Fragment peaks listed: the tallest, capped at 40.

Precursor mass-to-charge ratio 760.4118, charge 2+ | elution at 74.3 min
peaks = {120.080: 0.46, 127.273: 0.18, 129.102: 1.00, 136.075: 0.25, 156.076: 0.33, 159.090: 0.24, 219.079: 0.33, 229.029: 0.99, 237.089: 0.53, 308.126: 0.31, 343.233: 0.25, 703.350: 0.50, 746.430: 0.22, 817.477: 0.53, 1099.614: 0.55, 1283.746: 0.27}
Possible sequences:
1. KLTPITYPQGLAM[+15.9949]A | 90%
Calculated monoisotopic mass: 1518.8116 Da | Error: -1.7 ppm | Matched intensity: 51% | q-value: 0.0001 | Protein's organism: Homo sapiens | Residues the ladder does not order: K1-T3, P4-Y7, P8-G10, M13-A14
Peak labels: y2 at 237.089; y3 at 308.126; y7 at 703.350; b3 at 343.233; b7 at 817.477; b10 at 1099.614; b12 at 1283.746; y2-H2O at 219.079; Imm-Y at 136.075

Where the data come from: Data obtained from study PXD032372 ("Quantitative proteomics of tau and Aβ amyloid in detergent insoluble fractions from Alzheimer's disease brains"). The sample was sourced from Homo sapiens. Recorded for this sample: material: frontal cortex; clinical group: Alzheimer's disease. Proteolysis: Lys-N. The instrument in this experiment was Orbitrap Eclipse; ions were fragmented by HCD.